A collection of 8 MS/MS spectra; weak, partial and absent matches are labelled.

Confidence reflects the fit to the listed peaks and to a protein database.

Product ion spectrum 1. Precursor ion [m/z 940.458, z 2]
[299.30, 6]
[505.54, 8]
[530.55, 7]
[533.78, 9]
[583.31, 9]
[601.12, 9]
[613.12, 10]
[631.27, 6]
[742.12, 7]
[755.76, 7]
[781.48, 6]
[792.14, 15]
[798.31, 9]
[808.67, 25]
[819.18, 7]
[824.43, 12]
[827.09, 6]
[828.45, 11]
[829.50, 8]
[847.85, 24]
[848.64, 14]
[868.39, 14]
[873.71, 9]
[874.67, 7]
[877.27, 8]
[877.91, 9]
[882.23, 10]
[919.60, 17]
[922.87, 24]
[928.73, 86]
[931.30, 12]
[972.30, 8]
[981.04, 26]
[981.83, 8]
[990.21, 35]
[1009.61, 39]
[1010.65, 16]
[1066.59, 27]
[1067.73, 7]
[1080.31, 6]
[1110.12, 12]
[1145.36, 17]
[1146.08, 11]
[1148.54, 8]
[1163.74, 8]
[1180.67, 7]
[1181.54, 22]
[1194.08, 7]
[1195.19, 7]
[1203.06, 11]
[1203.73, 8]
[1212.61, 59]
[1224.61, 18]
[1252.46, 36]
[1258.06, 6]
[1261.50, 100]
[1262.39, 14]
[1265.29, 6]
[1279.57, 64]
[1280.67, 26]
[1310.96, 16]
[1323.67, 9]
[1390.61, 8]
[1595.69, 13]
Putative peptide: ASLVTEPSS[Phospho]PVTLASGGAR, probability 0.70 or ASLVTEPS[Phospho]SPVTLASGGAR, probability 0.20
Labelled peaks (top candidate):
y10: 928.73
y13: 1279.57
y13 13C: 1280.67
y13-H3PO4: 1181.54
precursor-H2O²⁺: 931.30
b6-H2O: 583.31
b6: 601.12
b11: 1148.54
y14-H2O: 1390.61
y7: 631.27

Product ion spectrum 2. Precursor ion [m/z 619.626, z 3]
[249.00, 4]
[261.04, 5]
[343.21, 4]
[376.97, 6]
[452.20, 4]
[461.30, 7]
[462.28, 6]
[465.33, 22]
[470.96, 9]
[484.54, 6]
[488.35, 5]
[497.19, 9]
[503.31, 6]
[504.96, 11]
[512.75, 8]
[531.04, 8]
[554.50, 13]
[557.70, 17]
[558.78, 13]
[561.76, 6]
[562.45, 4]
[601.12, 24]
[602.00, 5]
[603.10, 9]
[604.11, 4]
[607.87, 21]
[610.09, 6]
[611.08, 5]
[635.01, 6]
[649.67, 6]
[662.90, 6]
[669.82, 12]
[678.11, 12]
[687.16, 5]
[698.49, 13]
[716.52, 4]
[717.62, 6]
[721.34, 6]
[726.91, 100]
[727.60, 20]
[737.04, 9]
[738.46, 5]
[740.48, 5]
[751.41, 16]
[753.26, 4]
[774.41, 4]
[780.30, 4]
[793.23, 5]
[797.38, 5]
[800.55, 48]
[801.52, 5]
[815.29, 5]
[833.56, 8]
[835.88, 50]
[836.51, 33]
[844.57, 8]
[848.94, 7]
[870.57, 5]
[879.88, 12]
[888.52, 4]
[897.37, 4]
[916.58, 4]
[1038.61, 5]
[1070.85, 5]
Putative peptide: VSAFGGSVQPSTSGS[Phospho]RPR, probability 0.45 or VSAFGGSVQPSTS[Phospho]GSRPR, probability 0.20 or VSAFGGSVQPS[Phospho]TSGSRPR, probability 0.20 or VSAFGGSVQPST[Phospho]SGSRPR, probability 0.10
Labelled peaks (top candidate):
y14²⁺: 726.91
y16²⁺: 835.88
y15²⁺: 800.55
y16³⁺: 557.70
y15-H3PO4²⁺: 751.41
y13²⁺: 698.49
y12²⁺: 669.82
y17²⁺: 879.88
y14-H3PO4²⁺: 678.11
b13²⁺: 603.10
y4-H3PO4: 497.19
b9 or b17-NH3²⁺: 833.56
y9²⁺: 512.75
y6-H2O: 721.34

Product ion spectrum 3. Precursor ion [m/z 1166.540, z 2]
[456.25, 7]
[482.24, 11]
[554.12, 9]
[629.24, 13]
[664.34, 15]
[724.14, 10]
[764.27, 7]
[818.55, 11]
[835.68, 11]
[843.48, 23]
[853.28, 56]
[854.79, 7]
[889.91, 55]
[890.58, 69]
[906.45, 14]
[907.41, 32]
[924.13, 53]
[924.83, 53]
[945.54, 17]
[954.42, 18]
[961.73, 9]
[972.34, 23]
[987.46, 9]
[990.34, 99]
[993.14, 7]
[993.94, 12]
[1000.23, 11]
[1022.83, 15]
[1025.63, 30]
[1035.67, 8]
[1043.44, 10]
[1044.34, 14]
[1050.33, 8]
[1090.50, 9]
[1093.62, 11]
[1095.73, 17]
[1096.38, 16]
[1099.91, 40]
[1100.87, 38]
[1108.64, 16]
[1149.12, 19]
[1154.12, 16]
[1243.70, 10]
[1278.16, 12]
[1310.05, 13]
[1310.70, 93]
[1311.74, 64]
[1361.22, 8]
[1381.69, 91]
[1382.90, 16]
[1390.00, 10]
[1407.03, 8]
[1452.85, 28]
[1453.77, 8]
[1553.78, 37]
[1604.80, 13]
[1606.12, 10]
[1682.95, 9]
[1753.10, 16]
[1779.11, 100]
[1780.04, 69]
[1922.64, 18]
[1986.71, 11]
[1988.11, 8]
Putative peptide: T[Phospho]TAAEPQTAAPVAAEDVFAYTK, probability 0.70 or TT[Phospho]AAEPQTAAPVAAEDVFAYTK, probability 0.30
Labelled peaks (top candidate):
y17: 1779.11
y19²⁺: 990.34
y12: 1310.70
y13: 1381.69
y17 13C: 1780.04
y12 13C: 1311.74
y17²⁺: 889.91
y15: 1553.78
y20²⁺: 1025.63
y14: 1452.85
y7: 843.48
y18²⁺ or y8-H2O: 954.42
y18-H2O²⁺: 945.54
b16: 1604.80
y5: 629.24
y4: 482.24
y9: 1043.44
b5: 554.12
y14 13C: 1453.77
b5-H3PO4: 456.25

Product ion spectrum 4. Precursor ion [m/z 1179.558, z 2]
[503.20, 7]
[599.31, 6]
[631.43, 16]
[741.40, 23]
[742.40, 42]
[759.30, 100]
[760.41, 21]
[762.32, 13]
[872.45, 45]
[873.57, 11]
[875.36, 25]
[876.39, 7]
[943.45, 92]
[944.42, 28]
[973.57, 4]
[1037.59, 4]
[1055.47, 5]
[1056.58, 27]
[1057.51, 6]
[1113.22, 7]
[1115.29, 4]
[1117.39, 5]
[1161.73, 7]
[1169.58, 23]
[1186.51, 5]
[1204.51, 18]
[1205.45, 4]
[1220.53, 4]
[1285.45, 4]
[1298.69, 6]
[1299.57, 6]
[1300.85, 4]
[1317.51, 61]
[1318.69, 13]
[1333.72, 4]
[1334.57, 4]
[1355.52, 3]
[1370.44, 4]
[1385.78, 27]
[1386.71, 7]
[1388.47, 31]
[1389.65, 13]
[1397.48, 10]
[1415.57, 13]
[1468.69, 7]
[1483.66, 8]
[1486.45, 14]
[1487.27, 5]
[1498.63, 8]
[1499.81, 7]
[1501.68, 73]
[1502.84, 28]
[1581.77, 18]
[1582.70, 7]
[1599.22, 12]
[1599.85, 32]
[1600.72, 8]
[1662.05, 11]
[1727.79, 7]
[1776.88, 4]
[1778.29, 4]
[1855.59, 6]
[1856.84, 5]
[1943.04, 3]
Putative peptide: SVS[Phospho]DLDYLSELLAIQQSDGPK, probability 0.65 or S[Phospho]VSDLDYLSELLAIQQSDGPK, probability 0.35
Labelled peaks (top candidate):
y7: 759.30
y9: 943.45
b14-H3PO4: 1501.68
b12-H3PO4: 1317.51
y8: 872.45
y7-NH3: 742.40
b14: 1599.85
b13-H3PO4: 1388.47
b14-H3PO4 13C: 1502.84
y9 13C: 944.42
y13: 1385.78
y10: 1056.58
b8-H3PO4: 875.36
y11: 1169.58
y7 13C: 760.41
b11-H3PO4: 1204.51
b14-H2O: 1581.77
y6: 631.43
b13: 1486.45
b12-H3PO4 13C: 1318.69
b7-H3PO4: 762.32
b13-H3PO4 13C: 1389.65
b12: 1415.57
y15: 1662.05
y8 13C: 873.57
b12-H2O: 1397.48
b14 13C: 1600.72
y14: 1498.63
b14-H2O 13C: 1582.70
y14 13C: 1499.81
b8-H3PO4 13C: 876.39
y13 13C: 1386.71
y5: 503.20
b13-H2O: 1468.69
b15: 1727.79
b6-H3PO4: 599.31
y10 13C: 1057.51
y12 13C: 1299.57
y12: 1298.69
b13 13C: 1487.27
b8: 973.57
b11-H3PO4 13C: 1205.45
y16: 1776.88
y19-H3PO4²⁺: 1037.59
b17: 1943.04

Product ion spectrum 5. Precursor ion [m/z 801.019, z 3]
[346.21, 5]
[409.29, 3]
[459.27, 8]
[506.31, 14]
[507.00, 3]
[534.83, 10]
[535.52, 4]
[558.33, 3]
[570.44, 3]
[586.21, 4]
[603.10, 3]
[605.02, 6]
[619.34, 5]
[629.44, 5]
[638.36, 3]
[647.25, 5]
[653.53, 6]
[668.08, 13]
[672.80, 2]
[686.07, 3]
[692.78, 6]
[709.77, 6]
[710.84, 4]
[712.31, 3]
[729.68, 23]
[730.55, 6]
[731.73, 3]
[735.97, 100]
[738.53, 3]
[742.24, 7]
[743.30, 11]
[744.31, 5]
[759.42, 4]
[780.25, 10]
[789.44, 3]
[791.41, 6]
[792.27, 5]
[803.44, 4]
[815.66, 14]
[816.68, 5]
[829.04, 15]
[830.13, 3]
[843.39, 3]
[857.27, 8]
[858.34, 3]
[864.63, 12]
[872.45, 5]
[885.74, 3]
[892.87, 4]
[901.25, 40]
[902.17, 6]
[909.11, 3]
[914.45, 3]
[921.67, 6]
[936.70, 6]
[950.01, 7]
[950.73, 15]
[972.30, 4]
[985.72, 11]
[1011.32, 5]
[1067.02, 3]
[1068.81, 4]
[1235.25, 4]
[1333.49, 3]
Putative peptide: TS[Phospho]YAGNARPPS[Phospho]AGPGGGGGGILGNR, probability 0.60 or T[Phospho]SYAGNARPPS[Phospho]AGPGGGGGGILGNR, probability 0.25 or TSY[Phospho]AGNARPPS[Phospho]AGPGGGGGGILGNR, probability 0.10
Labelled peaks (top candidate):
b8: 901.25
y18²⁺: 829.04
y19-H3PO4²⁺: 815.66
y12²⁺: 506.31
y19²⁺: 864.63
y22²⁺: 985.72
y8: 743.30
y13²⁺: 534.83
y10: 857.27
y4: 459.27
y21²⁺: 950.01
b8 13C: 902.17
y12: 1011.32
y20-H3PO4²⁺: 872.45
y3: 346.21
y6: 629.44
y23²⁺: 1067.02
b12: 1333.49
y11: 914.45

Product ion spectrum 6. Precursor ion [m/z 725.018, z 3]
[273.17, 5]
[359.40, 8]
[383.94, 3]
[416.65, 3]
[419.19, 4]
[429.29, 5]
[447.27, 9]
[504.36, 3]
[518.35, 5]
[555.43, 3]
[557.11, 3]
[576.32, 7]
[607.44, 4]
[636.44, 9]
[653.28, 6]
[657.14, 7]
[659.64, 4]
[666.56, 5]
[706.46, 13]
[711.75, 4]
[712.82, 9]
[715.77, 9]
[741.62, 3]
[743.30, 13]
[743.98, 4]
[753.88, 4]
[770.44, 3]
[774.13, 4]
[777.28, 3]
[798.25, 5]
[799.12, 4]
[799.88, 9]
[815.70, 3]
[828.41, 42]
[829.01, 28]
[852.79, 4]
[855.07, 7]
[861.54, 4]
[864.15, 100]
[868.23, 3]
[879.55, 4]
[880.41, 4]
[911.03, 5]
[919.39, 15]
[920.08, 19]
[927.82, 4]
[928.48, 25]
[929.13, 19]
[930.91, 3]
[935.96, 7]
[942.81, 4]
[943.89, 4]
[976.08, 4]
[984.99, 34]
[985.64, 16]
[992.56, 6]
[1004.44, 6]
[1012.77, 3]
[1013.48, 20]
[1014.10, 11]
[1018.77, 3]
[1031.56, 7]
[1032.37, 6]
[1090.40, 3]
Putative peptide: FGLEAGLLTALTS[Phospho]KDEGGEGK, probability 0.50 or FGLEAGLLTALT[Phospho]SKDEGGEGK, probability 0.25 or FGLEAGLLT[Phospho]ALTSKDEGGEGK, probability 0.20
Labelled peaks (top candidate):
y17²⁺ or b16²⁺: 864.15
y16²⁺: 828.41
y19²⁺: 984.99
y18²⁺: 928.48
y20²⁺: 1013.48
y18-H2O²⁺: 919.39
y14²⁺: 743.30
y12²⁺: 636.44
y15²⁺ or b15²⁺: 799.88
y5 or b4: 447.27
y6: 576.32
b5: 518.35
y18-H3PO4²⁺: 879.55

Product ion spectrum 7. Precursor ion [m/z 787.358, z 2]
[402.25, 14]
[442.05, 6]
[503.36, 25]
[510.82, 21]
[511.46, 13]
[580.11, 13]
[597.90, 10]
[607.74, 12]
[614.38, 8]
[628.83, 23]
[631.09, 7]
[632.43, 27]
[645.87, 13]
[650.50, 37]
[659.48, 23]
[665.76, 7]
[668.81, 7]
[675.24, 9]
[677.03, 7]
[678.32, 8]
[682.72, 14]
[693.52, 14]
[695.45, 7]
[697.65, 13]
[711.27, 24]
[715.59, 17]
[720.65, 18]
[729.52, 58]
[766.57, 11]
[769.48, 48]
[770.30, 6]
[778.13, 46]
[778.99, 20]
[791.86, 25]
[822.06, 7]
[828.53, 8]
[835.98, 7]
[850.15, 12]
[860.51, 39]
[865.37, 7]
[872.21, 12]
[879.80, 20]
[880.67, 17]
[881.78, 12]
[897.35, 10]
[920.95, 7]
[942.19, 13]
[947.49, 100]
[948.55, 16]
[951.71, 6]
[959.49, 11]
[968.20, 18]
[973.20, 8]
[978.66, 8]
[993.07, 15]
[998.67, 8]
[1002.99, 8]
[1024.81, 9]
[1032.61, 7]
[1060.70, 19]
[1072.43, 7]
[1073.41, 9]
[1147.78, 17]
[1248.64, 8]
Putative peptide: ASS[Phospho]TSLSLDETNLR, probability 0.50 or AS[Phospho]STSLSLDETNLR, probability 0.45
Labelled peaks (top candidate):
y8: 947.49
b8-H3PO4: 729.52
precursor-H2O²⁺: 778.13
y7: 860.51
y5: 632.43
y4: 503.36
y12-H3PO4²⁺: 659.48
y9: 1060.70
y10: 1147.78
y8 13C: 948.55
y3: 402.25
y11: 1248.64
y5-H2O: 614.38

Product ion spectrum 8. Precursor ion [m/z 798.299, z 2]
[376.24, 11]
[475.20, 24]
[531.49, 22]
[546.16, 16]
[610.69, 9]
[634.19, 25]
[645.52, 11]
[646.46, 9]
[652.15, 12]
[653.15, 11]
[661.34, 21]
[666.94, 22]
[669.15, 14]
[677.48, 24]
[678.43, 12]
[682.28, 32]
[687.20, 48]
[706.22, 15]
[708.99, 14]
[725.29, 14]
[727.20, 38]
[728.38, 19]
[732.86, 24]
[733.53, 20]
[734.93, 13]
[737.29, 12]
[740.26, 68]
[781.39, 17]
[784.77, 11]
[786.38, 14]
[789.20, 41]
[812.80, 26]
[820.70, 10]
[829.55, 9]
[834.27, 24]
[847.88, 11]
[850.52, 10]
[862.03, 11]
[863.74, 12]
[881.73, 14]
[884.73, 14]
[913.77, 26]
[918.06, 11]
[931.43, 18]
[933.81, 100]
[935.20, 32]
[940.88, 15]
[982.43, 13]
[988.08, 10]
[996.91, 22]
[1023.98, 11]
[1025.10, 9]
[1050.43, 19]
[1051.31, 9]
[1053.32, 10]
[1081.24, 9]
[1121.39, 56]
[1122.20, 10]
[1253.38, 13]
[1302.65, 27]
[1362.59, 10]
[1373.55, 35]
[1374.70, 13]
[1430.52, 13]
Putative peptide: NNFVADTS[Phospho]DEEAGF, probability 0.75 or NNFVADT[Phospho]SDEEAGF, probability 0.25
Labelled peaks (top candidate):
y10: 1121.39
precursor-H2O²⁺: 789.20
b12: 1373.55
y8: 935.20
b4: 475.20
y7: 834.27
b6: 661.34
y9: 1050.43
b5: 546.16
b13: 1430.52
b12 13C: 1374.70
b3: 376.24
y10 13C: 1122.20
y9 13C: 1051.31

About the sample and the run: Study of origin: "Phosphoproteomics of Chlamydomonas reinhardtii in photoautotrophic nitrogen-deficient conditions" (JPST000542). Phosphopeptide-enriched digests of Chlamydomonas cells analysed by LC-MS/MS on an LTQ Orbitrap. Proteins were proteolysed with trypsin. Mass spectrometer: LTQ Orbitrap. Fragment masses are of low resolution, good to about 0.5 m/z.